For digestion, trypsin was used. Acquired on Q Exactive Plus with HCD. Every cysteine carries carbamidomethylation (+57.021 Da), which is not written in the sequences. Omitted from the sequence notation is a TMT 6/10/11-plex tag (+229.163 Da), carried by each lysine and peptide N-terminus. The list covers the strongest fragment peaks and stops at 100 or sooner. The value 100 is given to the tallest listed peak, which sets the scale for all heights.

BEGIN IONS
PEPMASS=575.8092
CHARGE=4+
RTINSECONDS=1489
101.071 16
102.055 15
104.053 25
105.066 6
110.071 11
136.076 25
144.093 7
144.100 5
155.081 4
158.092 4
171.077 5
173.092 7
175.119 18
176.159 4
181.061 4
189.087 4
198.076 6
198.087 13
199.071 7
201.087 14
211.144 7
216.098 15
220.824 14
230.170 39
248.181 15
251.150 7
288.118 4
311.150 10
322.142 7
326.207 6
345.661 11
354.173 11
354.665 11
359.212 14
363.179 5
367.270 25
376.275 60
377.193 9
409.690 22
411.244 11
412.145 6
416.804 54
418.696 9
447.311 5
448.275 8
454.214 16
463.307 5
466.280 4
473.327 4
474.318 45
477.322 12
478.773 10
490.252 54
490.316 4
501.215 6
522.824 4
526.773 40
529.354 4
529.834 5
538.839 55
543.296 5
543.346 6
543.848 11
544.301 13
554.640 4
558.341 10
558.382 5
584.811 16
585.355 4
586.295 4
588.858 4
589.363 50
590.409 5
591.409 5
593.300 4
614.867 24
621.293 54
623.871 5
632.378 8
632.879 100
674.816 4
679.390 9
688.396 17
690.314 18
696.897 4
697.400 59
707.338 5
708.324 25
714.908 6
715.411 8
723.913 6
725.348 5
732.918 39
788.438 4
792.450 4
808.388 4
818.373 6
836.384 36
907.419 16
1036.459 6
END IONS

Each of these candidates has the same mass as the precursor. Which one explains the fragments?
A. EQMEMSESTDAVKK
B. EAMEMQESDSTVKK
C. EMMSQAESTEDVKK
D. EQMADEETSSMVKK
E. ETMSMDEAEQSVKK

The answer is C.

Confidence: 99%
Identified fragments:
m/z 101.071: imm. Q
m/z 102.055: imm. E
m/z 104.053: imm. M
m/z 171.077: internal ST-H2O
m/z 173.092: internal AE-CO
m/z 189.087: internal ST
m/z 198.087: internal SQ-H2O
m/z 201.087: internal AE
m/z 216.098: internal SQ
m/z 230.170: intact tag
m/z 288.118: internal AES
m/z 359.212: b1
m/z 367.270: y2 2+
m/z 376.275: y1
m/z 416.804: y3 2+
m/z 474.318: y4 2+
m/z 490.252: b2
m/z 529.834: y5-H2O 2+
m/z 538.839: y5 2+
m/z 589.363: y6 2+
m/z 593.300: a3
m/z 621.293: b3
m/z 623.871: y7-H2O 2+
m/z 632.879: y7 2+
m/z 688.396: y8-H2O 2+
m/z 690.314: b4-H2O
m/z 697.400: y8 2+
m/z 708.324: b4
m/z 723.913: y9-H2O 2+
m/z 732.918: y9 2+
m/z 788.438: y10-NH3 2+
m/z 808.388: a5
m/z 818.373: b5-H2O
m/z 836.384: b5
m/z 907.419: b6
m/z 1036.459: b7